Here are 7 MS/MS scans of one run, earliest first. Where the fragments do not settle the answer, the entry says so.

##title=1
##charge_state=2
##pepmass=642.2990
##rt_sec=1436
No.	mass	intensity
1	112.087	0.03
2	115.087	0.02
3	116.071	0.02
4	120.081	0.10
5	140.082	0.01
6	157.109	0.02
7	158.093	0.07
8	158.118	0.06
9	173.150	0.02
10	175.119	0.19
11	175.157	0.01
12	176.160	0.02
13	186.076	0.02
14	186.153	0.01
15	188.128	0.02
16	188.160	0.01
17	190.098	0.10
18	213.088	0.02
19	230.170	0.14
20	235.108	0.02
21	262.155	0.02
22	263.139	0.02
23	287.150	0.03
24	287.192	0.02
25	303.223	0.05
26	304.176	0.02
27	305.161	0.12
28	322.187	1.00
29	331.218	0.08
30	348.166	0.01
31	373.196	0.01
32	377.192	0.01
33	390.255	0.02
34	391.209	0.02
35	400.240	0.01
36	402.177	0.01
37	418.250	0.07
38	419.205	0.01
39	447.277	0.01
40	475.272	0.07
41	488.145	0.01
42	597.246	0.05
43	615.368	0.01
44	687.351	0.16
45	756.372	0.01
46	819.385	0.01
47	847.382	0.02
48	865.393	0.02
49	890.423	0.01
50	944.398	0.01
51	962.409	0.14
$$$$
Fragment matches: 175.119 y1 +R | 322.187 y2 +F | 597.246 y4 +C(cam)N(deam) | 331.218 b1 +(tmt)-T | 418.250 b2 +S | 475.272 b3 +G | 687.351 b5 +PD | 847.382 b6 +C(cam) | 962.409 b7 +N(deam) | 157.109 y1-H2O | 158.093 y1-NH3 | 304.176 y2-H2O | 305.161 y2-NH3 | 419.205 y3-H2O | 400.240 b2-H2O | 944.398 b7-H2O | 303.223 a1 | 390.255 a2 | 447.277 a3 | 819.385 a6 | 213.088 internal-PD | 488.145 internal-PDC(cam)N(deam) | 112.087 imm(R-NH3) | 120.081 imm(F) | 230.170 tag ion
What it could be:
#1 (tmt)-TSGPDC(cam)N(deam)FR | 99%
Molecular formula: C50[13C]4H83N14[15N]O19S | Backbone bonds with an ion: 7 of 8 | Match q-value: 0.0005 | Residues whose order the peaks leave open: P4-D5

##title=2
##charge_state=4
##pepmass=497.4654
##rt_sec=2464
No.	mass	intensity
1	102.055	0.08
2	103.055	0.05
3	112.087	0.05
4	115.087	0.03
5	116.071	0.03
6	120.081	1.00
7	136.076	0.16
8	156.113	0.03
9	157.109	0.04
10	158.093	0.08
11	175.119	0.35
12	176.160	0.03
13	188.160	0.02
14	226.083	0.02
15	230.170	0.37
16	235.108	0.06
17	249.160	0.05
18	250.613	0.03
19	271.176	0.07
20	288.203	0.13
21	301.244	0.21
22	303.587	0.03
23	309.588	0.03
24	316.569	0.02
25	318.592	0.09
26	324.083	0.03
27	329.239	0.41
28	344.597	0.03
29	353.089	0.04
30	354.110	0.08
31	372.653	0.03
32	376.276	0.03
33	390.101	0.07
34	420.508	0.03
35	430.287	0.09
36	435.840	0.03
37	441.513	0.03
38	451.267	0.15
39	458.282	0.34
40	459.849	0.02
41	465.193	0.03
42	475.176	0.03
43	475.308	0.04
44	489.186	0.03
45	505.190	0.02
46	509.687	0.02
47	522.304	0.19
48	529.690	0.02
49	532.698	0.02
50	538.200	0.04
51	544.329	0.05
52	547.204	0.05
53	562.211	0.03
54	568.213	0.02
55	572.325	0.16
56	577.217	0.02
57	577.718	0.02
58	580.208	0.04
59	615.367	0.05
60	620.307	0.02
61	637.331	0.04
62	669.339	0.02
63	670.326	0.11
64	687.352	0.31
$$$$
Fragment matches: 175.119 y1 +R | 288.203 y2 +L | 451.267 y3 +Y | 522.304 y4 +A | 505.190 y8++ | 577.217 y10++ +GS | 329.239 b1 +(tmt)-V | 458.282 b2 +E | 572.325 b3 +N | 687.352 b4 +D | 157.109 y1-H2O | 158.093 y1-NH3 | 271.176 y2-NH3 | 568.213 y10-H2O++ | 669.339 b4-H2O | 670.326 b4-NH3 | 301.244 a1 | 430.287 a2 | 544.329 a3 | 235.108 internal-AY | 102.055 imm(E) | 112.087 imm(R-NH3) | 120.081 imm(F) | 136.076 imm(Y) | 230.170 tag ion | 577.718 y10++ M+1
What it could be:
#1 (tmt)-VENDFGSSSC(cam)DAYLR plus a calcium ion in place of two protons (+37.947 Da), site not determined | 90%

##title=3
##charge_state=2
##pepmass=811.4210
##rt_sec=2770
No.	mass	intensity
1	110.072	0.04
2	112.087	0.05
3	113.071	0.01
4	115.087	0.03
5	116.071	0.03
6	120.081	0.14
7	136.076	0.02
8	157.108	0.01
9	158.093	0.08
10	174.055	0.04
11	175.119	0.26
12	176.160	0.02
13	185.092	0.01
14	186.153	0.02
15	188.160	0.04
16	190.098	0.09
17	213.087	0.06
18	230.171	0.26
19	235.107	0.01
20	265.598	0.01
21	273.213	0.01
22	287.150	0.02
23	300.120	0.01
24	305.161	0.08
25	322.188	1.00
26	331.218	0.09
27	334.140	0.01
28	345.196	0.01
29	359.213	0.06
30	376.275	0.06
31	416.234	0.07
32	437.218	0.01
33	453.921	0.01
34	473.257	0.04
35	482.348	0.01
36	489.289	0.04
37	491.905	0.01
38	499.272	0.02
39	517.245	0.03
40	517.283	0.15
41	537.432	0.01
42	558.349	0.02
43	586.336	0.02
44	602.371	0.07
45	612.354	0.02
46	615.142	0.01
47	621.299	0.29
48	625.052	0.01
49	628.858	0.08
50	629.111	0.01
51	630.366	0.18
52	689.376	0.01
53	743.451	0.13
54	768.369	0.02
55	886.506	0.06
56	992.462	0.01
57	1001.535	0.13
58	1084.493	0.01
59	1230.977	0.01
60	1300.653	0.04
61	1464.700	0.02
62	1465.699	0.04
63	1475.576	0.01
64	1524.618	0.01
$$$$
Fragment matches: 175.119 y1 +R | 322.188 y2 +F | 437.218 y3 +D | 621.299 y5 +SP | 992.462 y8 +IE(me)D | 359.213 b1 +(tmt)-E | 416.234 b2 +G | 517.283 b3 +T | 630.366 b4 +L | 743.451 b5 +I | 886.506 b6 +E(me) | 1001.535 b7 +D | 1300.653 b10 +SPD | 157.108 y1-H2O | 158.093 y1-NH3 | 305.161 y2-NH3 | 517.245 y4-NH3 | 499.272 b3-H2O | 612.354 b4-H2O | 331.218 a1 | 489.289 a3 | 602.371 a4 | 185.092 internal-SP | 213.087 internal-PD | 300.120 internal-DSP | 112.087 imm(R-NH3) | 120.081 imm(F) | 230.171 tag ion
What it could be:
#1 (tmt)-EGTLIE(me)DSPDFR | 90%
Molecular formula: C68[13C]4H113N16[15N]O25 | Backbone bonds with an ion: 10 of 11 | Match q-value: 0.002 | Residues whose order the peaks leave open: S8-P9

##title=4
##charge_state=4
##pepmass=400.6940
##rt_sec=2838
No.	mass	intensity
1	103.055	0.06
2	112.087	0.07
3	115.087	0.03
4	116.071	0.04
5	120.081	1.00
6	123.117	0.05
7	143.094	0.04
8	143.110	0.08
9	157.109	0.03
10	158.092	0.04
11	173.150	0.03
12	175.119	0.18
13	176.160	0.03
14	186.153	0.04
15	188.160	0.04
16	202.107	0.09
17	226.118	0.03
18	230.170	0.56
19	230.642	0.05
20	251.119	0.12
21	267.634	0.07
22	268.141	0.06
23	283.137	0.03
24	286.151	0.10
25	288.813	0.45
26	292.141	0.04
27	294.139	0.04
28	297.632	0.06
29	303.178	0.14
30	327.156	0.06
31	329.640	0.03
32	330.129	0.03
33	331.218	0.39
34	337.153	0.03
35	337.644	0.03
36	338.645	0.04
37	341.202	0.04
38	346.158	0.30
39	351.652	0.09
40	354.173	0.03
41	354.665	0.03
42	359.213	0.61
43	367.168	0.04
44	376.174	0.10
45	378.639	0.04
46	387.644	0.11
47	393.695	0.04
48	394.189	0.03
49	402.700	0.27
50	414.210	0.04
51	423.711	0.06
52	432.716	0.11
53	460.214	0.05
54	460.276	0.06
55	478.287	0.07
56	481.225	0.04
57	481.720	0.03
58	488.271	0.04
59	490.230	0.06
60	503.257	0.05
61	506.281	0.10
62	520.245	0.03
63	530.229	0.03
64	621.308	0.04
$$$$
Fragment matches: none made
What it could be: not identified

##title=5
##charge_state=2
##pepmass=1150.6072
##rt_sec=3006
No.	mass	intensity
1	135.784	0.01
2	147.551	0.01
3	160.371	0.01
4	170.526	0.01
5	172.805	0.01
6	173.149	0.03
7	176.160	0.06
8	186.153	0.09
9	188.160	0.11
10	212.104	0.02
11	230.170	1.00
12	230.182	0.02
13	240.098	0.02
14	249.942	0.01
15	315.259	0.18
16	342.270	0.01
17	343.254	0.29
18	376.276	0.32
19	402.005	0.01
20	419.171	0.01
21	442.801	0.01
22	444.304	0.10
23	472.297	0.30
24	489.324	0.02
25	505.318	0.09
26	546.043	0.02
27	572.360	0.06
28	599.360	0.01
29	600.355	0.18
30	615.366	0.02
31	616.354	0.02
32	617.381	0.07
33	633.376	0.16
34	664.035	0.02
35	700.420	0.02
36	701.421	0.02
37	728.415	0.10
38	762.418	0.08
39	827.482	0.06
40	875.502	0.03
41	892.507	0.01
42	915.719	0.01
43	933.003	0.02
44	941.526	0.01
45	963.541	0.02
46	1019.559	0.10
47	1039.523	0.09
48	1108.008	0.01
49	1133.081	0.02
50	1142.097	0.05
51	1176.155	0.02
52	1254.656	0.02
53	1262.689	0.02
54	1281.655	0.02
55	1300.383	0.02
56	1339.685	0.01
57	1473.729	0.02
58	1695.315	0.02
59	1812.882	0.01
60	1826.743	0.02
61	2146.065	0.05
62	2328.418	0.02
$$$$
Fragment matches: 376.276 y1 +K(tmt) | 505.318 y2 +E | 633.376 y3 +Q | 762.418 y4 +E | 875.502 y5 +L | 1019.559 y7 +GS | 1473.729 y11 | 343.254 b1 +(tmt)-L | 472.297 b2 +E | 600.355 b3 +Q | 728.415 b4 +Q | 827.482 b5 +V | 1039.523 b7 +D(-h2o)D | 1281.655 b9 +LE | 615.366 y3-H2O | 616.354 y3-NH3 | 315.259 a1 | 444.304 a2 | 572.360 a3 | 700.420 a4 | 1142.097 precursor-NH3++ | 230.170 tag ion
What it could be:
#1 (tmt)-LEQQVD(-h2o)DLEGSLEQEK(tmt) | 50%
#2 (tmt)-LEQQVDD(-h2o)LEGSLEQEK(tmt) | 40%

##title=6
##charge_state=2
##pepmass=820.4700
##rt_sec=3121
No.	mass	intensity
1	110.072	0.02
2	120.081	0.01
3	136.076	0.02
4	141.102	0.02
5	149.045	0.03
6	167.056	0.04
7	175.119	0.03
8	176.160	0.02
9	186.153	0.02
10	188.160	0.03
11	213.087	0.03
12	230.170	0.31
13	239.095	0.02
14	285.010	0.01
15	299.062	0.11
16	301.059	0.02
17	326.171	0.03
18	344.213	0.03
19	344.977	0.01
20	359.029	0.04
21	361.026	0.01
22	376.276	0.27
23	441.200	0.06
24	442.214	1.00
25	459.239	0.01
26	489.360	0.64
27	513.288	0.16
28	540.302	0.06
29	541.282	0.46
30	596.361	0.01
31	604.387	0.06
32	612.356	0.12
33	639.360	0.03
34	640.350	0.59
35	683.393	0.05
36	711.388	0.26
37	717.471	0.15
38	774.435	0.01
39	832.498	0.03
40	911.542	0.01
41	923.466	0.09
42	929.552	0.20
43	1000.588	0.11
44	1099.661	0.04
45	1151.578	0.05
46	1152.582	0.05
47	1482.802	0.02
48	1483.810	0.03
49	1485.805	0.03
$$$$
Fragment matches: 376.276 y1 +K(tmt) | 489.360 y2 +L | 604.387 y3 +D | 717.471 y4 +L | 832.498 y5 +D | 929.552 y6 +P | 1000.588 y7 +A | 1099.661 y8 +V | 442.214 b2 +(tmt)-D(-h2o)D | 541.282 b3 +V | 640.350 b4 +V | 711.388 b5 +A | 923.466 b7 +PD | 1151.578 b9 +LD | 911.542 y6-H2O | 513.288 a3 | 612.356 a4 | 683.393 a5 | 213.087 internal-PD | 326.171 internal-PDL | 441.200 internal-PDLD | 230.170 tag ion | 1152.582 b9 M+1
What it could be:
#1 (tmt)-D(-h2o)DVVAPDLDLK(tmt) | 45%
#2 (tmt)-DD(-h2o)VVAPDLDLK(tmt) | 45%

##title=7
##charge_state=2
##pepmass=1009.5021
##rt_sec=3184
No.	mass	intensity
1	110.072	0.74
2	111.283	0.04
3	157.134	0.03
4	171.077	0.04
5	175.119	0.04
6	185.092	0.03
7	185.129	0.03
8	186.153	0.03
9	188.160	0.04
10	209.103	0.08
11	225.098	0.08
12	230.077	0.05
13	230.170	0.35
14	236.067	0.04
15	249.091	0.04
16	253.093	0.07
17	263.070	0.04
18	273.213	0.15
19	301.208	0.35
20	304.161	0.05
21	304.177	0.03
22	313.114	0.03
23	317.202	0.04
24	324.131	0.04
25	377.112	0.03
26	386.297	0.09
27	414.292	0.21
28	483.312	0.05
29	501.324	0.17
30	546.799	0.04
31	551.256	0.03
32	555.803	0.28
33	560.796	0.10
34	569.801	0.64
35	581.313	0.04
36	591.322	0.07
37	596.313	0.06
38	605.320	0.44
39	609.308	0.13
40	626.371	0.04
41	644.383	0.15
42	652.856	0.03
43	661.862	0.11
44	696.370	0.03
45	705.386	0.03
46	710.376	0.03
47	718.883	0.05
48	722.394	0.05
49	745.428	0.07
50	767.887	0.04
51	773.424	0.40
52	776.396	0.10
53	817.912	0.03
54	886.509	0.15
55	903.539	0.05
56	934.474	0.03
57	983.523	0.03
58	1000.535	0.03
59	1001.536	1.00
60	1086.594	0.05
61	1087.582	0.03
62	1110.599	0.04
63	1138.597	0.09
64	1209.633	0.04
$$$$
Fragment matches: 301.208 b1 +(tmt)-A | 414.292 b2 +I | 501.324 b3 +S | 644.383 b4 +E(me) | 773.424 b5 +E | 886.509 b6 +L | 1001.536 b7 +D | 1138.597 b8 +H | 569.801 b8++ | 1209.633 b9 +A | 605.320 b9++ | 661.862 b10++ +L | 718.883 b11++ +N | 776.396 b12++ +D | 483.312 b3-H2O | 626.371 b4-H2O | 983.523 b7-H2O | 560.796 b8-H2O++ | 596.313 b9-H2O++ | 652.856 b10-H2O++ | 710.376 b11-NH3++ | 767.887 b12-NH3++ | 273.213 a1 | 386.297 a2 | 745.428 a5 | 1110.599 a8 | 157.134 internal-AL-CO | 185.129 internal-AL | 209.103 internal-HA | 225.098 internal-DH-CO | 230.077 internal-ND | 249.091 internal-M(ox)T | 253.093 internal-DH | 263.070 internal-DM(ox) | 324.131 internal-DHA | 377.112 internal-NDM(ox) | 110.072 imm(H) | 230.170 tag ion
What it could be:
#1 (tmt)-AISE(me)ELDHALNDM(ox)TSI | 90%
Molecular formula: C82[13C]4H141N20[15N]O32S | Backbone bonds with an ion: 12 of 15 | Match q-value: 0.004 | Residues whose order the peaks leave open: M13-I16

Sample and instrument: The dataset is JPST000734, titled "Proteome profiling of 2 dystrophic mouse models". The sample is from Mus musculus. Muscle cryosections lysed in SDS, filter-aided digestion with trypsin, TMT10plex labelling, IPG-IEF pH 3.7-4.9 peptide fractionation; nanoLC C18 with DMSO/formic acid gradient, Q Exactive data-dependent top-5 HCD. Recorded for this sample: strain: C57BL/6 background; material: tibialis anterior muscle; health: mixed: healthy and Duchenne muscular dystrophy models; time: 80 weeks of age; multiplexed genotypes: wild type, mdx, mdx52 (3 mice each); fraction: IEF fraction 13. Cleaved with trypsin. The peptide ions were fragmented by HCD; the mass spectrometer was Q Exactive.